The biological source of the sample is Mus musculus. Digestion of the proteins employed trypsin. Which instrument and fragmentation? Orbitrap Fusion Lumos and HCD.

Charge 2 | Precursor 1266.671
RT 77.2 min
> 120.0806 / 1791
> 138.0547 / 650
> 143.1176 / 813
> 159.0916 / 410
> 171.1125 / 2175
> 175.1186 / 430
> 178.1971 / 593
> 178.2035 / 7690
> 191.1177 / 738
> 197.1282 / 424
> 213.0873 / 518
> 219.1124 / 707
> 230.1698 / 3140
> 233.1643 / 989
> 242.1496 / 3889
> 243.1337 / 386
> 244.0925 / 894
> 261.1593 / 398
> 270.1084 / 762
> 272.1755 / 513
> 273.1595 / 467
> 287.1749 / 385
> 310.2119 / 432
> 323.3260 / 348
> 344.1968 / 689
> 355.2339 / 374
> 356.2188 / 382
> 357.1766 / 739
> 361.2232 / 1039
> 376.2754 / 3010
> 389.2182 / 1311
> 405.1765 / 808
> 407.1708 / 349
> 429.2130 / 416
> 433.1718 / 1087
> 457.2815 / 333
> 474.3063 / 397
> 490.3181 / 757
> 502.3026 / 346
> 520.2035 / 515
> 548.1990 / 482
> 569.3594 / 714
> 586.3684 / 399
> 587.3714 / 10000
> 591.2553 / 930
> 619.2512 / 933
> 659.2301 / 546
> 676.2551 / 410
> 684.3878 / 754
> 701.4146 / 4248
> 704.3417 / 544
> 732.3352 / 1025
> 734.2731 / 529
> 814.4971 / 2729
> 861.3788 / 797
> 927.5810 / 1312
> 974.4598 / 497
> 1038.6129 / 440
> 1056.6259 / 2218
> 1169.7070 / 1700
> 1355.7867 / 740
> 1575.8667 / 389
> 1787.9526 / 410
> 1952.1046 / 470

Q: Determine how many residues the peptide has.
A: Length: 20 residues.

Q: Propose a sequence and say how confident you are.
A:
#1 GLAFIQDPDGYWIEILNPNK[+229.1629] (confidence 99%)

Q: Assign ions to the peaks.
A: F immonium 120.0806 | a(2) 143.1176 | W immonium 159.0916 | b(2) 171.1125 | int AF-CO 191.1177 | int DP 213.0873 | int AF 219.1124 | whole tag 230.1698 | int FI-CO 233.1643 | b(3) 242.1496 | int IE 243.1337 | int QD 244.0925 | int FI 261.1593 | int PDG 270.1084 | int IEI 356.2188 | int IQD 357.1766 | a(4) 361.2232 | y(1) 376.2754 | b(4) 389.2182 | int GYW 407.1708 | int WIE 429.2130 | int PDGY 433.1718 | a(5) 474.3063 | y(2) 490.3181 | b(5) 502.3026 | y(3)-H2O 569.3594 | y(3) 587.3714 | int PDGYW 619.2512 | y(4)-NH3 684.3878 | y(4) 701.4146 | int PDGYWI 732.3352 | y(5) 814.4971 | y(6) 927.5810 | y(7)-H2O 1038.6129 | y(7) 1056.6259 | y(8) 1169.7070 | y(9) 1355.7867 | y(11) 1575.8667 | y(13) 1787.9526

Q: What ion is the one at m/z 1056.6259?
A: The ion y(7) gives the peak at m/z 1056.6259; it corresponds to the last 7 residues (EILNPNK), charge 1+.

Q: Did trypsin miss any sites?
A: None were missed.

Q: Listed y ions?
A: y1, y2, y3, y4, y5, y6, y7, y8, y9, y11 and y13.

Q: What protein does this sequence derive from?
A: Lactoylglutathione lyase (Glo1, Q9CPU0), residues 160 to 179.